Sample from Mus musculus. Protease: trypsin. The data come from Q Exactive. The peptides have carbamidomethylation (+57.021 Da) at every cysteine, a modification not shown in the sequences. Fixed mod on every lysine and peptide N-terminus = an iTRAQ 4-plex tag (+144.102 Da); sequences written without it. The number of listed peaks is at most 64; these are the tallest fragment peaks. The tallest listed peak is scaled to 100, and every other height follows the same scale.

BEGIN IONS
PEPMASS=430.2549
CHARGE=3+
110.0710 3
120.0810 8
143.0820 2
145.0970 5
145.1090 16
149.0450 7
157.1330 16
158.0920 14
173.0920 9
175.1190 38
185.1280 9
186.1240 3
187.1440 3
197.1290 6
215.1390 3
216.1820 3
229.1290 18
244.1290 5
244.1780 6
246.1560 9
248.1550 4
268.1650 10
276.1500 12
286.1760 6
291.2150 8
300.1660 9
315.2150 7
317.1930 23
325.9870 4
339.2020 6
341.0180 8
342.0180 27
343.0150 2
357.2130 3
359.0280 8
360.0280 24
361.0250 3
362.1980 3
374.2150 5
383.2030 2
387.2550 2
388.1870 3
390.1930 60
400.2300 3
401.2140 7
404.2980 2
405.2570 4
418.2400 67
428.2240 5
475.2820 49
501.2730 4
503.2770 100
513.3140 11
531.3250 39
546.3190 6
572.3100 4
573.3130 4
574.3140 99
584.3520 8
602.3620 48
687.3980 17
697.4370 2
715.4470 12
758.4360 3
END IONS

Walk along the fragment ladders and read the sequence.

At charge 3+, a precursor m/z of 430.2549 gives a neutral mass of 1287.743 Da.

y ladder as read from the C-terminus, with water plus a proton (19.018) as the base:
y1 175.1190: +156.1012 = R
y2 246.1560: +71.0370 = A
y3 317.1930: +71.0370 = A
y4 418.2400: +101.0470 = T
y5 531.3250: +113.0850 = L/I
y6 602.3620: +71.0370 = A
y7 715.4470: +113.0850 = L/I
Last y -> MH+ (whole peptide): 573.30 = unidentified residues

Here is the b series, read from the N-terminus and starting from a proton (1.007):
b1 276.1500: +275.1427 = M with the terminal +144.10
b2 390.1930: +114.0430 = N
b3 503.2770: +113.0840 = L/I
b4 574.3140: +71.0370 = A
b5 687.3980: +113.0840 = L/I
b6 758.4360: +71.0380 = A

The spectrum is assigned to MNLAIALTAAR, calculated mass 1287.745 Da. The mass differences alone cannot distinguish L from I.

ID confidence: 99%
Peak annotations: 143.08 = internal AA | 145.10 = internal TA-CO | 145.11 = whole tag | 157.13 = internal LA-CO | 158.09 = y1-NH3 | 173.09 = internal TA | 175.12 = y1 | 185.13 = internal LA | 187.14 = internal LT-CO | 197.13 = internal LT-H2O | 215.14 = internal LT | 229.13 = y2-NH3 | 244.13 = internal TAA | 246.16 = y2 | 248.16 = a1 | 268.17 = internal ALT-H2O | 276.15 = b1 | 286.18 = internal ALT | 300.17 = y3-NH3 | 317.19 = y3 | 357.21 = internal ALTA | 362.20 = a2 | 390.19 = b2 | 400.23 = y4-H2O | 401.21 = y4-NH3 | 418.24 = y4 | 475.28 = a3 | 503.28 = b3 | 513.31 = y5-H2O | 531.33 = y5 | 546.32 = a4 | 574.31 = b4 | 584.35 = y6-H2O | 602.36 = y6 | 687.40 = b5 | 697.44 = y7-H2O | 715.45 = y7 | 758.44 = b6